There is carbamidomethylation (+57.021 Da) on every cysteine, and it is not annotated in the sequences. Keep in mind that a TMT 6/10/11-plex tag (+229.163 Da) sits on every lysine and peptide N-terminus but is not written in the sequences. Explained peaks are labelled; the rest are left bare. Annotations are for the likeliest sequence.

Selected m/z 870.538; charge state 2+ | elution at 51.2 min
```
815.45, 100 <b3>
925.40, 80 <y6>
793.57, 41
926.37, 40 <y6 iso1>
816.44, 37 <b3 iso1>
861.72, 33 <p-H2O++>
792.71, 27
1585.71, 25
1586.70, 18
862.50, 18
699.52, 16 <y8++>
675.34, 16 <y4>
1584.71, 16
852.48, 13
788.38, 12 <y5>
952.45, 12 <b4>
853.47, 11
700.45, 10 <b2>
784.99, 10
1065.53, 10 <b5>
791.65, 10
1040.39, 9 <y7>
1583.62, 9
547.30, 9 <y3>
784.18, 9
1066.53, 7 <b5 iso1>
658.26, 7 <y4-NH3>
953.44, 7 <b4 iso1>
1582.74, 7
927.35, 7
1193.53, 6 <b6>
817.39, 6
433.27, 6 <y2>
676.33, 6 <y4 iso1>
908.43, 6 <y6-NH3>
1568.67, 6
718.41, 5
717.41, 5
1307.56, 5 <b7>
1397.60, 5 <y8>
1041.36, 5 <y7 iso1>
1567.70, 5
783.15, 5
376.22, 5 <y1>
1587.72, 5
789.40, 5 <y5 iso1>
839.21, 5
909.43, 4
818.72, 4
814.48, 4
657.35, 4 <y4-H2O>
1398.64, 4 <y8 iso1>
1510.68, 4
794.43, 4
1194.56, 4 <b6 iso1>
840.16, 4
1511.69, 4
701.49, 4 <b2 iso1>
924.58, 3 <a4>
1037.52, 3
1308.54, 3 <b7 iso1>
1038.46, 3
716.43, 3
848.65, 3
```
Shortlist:
#1 IKDHIQNGK	fair
#2 IKDHLQNGK	speculative
Leucine and isoleucine cannot be told apart here.
Neutral mass: 1739.061 Da

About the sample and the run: The study covers Homo sapiens and Bos taurus. Sample conditions: strain: MM.1S; material: cells. The proteins underwent trypsin digestion. Precursors were fragmented using CID; instrument: Orbitrap Fusion Lumos. Fragment masses are of low resolution, good to about 0.5 m/z.